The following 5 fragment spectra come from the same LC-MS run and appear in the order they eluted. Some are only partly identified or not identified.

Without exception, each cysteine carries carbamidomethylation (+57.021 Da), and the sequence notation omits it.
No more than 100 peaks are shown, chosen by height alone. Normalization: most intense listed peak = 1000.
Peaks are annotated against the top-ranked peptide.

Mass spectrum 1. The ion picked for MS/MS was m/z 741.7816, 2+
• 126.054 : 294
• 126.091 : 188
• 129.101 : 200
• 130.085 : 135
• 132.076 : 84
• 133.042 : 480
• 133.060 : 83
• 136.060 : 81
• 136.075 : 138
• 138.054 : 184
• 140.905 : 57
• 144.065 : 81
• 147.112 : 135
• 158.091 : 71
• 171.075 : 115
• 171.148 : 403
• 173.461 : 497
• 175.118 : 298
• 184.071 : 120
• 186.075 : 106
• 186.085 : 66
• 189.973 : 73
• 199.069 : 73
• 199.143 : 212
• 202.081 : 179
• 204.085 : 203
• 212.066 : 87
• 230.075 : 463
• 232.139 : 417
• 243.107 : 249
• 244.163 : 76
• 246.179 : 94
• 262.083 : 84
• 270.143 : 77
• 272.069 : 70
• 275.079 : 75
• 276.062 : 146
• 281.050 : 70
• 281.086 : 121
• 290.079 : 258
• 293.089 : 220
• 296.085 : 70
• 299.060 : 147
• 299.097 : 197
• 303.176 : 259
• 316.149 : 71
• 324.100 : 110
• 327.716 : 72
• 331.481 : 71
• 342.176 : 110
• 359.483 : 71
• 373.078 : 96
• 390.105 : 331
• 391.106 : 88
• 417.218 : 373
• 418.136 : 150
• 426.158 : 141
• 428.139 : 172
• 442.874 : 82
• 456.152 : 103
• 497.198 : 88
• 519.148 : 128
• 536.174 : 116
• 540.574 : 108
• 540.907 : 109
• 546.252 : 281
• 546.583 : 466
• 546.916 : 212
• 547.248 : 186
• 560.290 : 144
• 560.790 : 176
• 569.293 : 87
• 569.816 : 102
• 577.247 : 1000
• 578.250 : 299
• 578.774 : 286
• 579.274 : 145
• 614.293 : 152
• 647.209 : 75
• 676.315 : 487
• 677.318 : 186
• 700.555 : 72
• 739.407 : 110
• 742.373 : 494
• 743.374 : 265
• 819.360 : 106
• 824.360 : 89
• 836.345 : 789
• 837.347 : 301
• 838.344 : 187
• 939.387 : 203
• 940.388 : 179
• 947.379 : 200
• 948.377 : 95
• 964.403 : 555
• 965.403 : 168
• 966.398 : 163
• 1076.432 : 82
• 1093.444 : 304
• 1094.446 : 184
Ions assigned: 175.118 y1, 232.139 y2, 303.176 y3, 417.218 y4, 577.247 y5, 676.315 y6, 836.345 y7, 964.403 y8, 1093.444 y9, 230.075 b2, 390.105 b3, 519.148 b4, 647.209 b5, 158.091 y1-NH3, 947.379 y8-NH3, 212.066 b2-H2O, 373.078 b3-NH3, 202.081 a2, 243.107 internal-NAG, 418.136 internal-CEQ, 133.042 imm C(cam), 391.106 b3 iso1, 578.250 y5 iso1, 677.318 y6 iso1, 837.347 y7 iso1, 838.344 y7 iso2, 948.377 y8-NH3 iso1, 965.403 y8 iso1, 966.398 y8 iso2, 1094.446 y9 iso1
Assignment: NDCEQCVCNAGR [0.99]
Theoretical neutral mass: 1481.5446 Da

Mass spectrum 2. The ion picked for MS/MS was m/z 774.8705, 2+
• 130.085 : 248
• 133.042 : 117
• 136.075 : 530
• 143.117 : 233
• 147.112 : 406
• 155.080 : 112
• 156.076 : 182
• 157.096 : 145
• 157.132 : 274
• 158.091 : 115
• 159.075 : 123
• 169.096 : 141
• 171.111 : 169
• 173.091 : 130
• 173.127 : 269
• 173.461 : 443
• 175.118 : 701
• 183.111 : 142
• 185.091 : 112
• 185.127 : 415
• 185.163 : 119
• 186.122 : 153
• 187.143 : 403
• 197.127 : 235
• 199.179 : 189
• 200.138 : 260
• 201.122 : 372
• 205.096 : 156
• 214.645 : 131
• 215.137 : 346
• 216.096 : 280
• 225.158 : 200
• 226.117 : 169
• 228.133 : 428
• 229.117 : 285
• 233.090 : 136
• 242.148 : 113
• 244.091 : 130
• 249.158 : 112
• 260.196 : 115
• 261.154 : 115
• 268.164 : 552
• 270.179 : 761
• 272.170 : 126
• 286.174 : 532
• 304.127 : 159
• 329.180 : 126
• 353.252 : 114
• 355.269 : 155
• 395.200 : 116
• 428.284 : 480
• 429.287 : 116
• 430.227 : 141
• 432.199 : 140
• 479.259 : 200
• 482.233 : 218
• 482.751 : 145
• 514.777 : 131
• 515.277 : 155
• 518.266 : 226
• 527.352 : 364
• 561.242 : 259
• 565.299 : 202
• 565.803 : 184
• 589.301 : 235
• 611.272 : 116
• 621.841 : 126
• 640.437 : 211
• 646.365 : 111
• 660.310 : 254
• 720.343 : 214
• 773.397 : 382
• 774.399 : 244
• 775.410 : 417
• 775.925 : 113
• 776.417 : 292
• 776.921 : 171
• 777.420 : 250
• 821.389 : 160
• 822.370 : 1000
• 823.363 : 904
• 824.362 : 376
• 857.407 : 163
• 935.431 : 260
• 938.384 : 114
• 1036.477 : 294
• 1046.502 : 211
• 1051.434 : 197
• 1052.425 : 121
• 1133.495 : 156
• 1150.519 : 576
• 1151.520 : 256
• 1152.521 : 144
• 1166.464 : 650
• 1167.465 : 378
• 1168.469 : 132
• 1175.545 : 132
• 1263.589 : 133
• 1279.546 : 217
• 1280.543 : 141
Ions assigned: 175.118 y1, 395.200 y3, 482.233 y4, 611.272 y5, 938.384 y8, 1052.425 y9, 1166.464 y10, 1279.546 y11, 157.096 b2, 270.179 b3, 158.091 y1-NH3, 136.075 imm Y, 1167.465 y10 iso1, 1168.469 y10 iso2, 1280.543 y11 iso1
Assignment: VGIINNDPN(+0.98)ESGYR [0.55] or VGIIN(+0.98)NDPNESGYR [0.25] or VGIINN(+0.98)DPNESGYR [0.10]
The fragments leave the site open.

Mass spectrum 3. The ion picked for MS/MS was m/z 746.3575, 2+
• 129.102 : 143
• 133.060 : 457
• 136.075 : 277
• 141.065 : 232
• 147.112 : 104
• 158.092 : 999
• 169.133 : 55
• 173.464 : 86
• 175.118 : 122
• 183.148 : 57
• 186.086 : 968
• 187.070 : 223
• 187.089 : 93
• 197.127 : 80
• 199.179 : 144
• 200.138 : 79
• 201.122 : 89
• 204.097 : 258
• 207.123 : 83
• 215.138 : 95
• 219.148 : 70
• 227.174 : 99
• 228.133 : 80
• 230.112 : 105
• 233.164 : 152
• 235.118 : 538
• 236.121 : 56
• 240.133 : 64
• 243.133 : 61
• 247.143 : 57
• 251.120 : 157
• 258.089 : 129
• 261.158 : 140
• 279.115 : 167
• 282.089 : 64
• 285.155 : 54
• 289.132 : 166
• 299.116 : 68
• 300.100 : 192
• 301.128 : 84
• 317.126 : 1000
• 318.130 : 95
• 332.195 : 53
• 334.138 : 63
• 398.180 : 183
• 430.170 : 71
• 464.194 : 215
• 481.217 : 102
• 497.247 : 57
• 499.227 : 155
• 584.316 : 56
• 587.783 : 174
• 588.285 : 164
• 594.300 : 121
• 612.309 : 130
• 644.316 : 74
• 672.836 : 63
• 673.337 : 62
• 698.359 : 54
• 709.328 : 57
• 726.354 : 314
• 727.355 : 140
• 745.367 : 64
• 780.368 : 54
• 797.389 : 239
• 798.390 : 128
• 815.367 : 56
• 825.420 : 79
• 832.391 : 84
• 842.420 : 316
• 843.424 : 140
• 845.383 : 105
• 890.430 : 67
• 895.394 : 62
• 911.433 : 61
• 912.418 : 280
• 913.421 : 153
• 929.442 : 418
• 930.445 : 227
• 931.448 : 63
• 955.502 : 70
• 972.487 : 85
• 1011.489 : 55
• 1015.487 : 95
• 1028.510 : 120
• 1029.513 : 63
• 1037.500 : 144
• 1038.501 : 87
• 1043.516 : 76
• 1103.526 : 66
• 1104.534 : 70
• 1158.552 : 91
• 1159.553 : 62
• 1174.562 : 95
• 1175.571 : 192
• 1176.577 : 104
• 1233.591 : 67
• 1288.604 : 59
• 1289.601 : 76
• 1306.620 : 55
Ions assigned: 133.060 y1, 204.097 y2, 832.391 y7, 929.442 y8, 1028.510 y9, 1175.571 y10, 1306.620 y11, 186.086 b2, 317.126 b3, 464.194 b4, 1174.562 b10, 587.783 b10++, 1288.604 b11, 187.070 y2-NH3, 815.367 y7-NH3, 911.433 y8-H2O, 912.418 y8-NH3, 1011.489 y9-NH3, 1158.552 y10-NH3, 1289.601 y11-NH3, 299.116 b3-H2O, 300.100 b3-NH3, 158.092 a2, 289.132 a3, 169.133 internal-VP-CO, 197.127 internal-VP, 200.138 internal-LN-CO, 207.123 internal-PH-CO, 215.138 internal-TL, 219.148 internal-FV-CO, 228.133 internal-LN, 235.118 internal-PH, 247.143 internal-FV, 251.120 internal-MF-CO, 279.115 internal-MF, 301.128 internal-HY, 398.180 internal-PHY, 497.247 internal-VPHY, 499.227 internal-PHYT, 612.309 internal-PHYTL, 726.354 internal-PHYTLN, 136.075 imm Y, 187.089 b2 iso1, 236.121 internal-PH iso1, 318.130 b3 iso1, 588.285 b10++ iso1, 727.355 internal-PHYTLN iso1, 913.421 y8-NH3 iso1, 930.445 y8 iso1, 931.448 y8 iso2, 1029.513 y9 iso1, 1159.553 y10-NH3 iso1, 1176.577 y10 iso1
Assignment: NAMFVPHYTLNAN [0.99]
Theoretical neutral mass: 1490.6976 Da

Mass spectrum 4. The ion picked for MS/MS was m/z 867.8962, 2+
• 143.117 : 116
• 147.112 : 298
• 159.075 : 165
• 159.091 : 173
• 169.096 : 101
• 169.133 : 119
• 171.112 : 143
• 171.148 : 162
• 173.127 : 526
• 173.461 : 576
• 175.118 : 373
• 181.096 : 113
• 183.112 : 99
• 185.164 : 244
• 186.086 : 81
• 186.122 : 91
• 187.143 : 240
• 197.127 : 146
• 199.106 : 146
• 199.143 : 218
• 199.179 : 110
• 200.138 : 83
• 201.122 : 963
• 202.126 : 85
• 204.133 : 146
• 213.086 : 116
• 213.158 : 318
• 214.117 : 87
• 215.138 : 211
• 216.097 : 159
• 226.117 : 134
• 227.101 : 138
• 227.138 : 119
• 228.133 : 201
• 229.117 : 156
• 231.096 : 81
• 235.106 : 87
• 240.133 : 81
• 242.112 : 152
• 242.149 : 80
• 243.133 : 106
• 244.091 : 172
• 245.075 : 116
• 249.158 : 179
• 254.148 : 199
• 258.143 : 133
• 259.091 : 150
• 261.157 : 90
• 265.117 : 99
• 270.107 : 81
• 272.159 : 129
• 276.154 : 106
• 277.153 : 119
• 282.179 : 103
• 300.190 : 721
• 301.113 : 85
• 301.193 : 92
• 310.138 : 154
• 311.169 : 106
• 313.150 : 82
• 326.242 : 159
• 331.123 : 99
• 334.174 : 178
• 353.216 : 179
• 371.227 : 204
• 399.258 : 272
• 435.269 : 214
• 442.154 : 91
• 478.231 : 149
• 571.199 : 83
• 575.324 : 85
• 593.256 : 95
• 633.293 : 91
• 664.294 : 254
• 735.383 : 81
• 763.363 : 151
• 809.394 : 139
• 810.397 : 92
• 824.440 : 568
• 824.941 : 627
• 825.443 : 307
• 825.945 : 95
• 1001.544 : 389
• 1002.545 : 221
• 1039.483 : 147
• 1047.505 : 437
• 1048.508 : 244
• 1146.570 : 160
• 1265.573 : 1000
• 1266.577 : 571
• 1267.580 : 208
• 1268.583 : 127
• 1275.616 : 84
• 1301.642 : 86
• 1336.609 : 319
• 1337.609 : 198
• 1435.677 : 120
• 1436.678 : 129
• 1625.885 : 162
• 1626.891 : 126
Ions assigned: 147.112 y1, 276.154 y2, 478.231 y4, 593.256 y5, 664.294 y6, 763.363 y7, 1047.505 y10, 1146.570 y11, 1275.616 y12, 159.075 b2, 216.097 b3, 331.123 b4, 258.143 y2-H2O, 442.154 b5-H2O, 571.199 b6-H2O, 1048.508 y10 iso1
Assignment: SAGDEEVGNLVADAMEK [0.90]
Theoretical neutral mass: 1733.7778 Da

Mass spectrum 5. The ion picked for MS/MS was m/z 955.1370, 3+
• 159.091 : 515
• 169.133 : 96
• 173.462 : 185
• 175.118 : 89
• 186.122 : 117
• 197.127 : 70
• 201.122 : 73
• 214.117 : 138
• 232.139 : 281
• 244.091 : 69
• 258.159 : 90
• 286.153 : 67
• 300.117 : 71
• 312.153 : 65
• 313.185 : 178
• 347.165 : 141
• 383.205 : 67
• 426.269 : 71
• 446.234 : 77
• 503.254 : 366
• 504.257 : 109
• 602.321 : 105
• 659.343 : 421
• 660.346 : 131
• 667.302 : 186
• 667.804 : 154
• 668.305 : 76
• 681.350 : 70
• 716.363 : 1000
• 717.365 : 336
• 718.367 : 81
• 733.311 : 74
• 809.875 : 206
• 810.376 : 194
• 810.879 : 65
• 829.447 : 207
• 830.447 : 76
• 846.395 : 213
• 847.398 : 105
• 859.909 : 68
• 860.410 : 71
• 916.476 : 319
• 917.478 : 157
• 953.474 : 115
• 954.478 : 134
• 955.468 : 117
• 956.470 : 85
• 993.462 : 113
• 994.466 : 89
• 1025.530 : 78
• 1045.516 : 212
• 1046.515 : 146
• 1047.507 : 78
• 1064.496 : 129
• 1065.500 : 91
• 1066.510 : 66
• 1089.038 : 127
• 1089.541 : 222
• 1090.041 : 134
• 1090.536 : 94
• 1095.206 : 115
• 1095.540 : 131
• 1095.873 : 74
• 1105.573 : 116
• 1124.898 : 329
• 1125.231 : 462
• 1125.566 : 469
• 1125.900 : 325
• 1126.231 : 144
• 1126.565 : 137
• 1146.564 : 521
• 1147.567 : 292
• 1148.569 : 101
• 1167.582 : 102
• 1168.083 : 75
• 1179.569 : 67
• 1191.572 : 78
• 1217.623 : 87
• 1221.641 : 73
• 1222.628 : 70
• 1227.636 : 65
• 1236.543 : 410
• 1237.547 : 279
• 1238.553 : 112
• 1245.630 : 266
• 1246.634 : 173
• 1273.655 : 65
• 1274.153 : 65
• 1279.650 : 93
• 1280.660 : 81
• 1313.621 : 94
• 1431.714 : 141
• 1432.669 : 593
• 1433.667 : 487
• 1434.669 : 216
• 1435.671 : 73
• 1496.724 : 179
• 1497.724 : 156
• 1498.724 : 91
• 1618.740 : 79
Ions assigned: 175.118 y1, 232.139 y2, 602.321 y6, 659.343 y7, 993.462 y21-NH3++, 660.346 y7 iso1
Assignment: NHPIYYAGPAKTPEGMPSGSFGPTTAGR picked at isotope +2 [0.45] or something else [0.55]

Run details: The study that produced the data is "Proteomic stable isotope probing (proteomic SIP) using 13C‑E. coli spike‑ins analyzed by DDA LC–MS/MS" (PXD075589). Benchmarking of proteomic stable isotope probing: peptides from E. coli grown with defined 13C enrichment (2%, 5%, 50%) were spiked into mouse fecal microbiome peptides at 10:1 or 100:1 ratios, in triplicate. The aim was to assess detection and atom% quantification of labeled peptides in a complex community background. The sample: organism: mouse gut microbiome with Escherichia coli spike-in; material: feces peptides spiked with E. coli peptides; treatment: 13C-labeled E. coli peptide spike-in; dose: 50 atom% 13C. For digestion, trypsin was used. Fragment spectra were generated by HCD and measured on Orbitrap Fusion.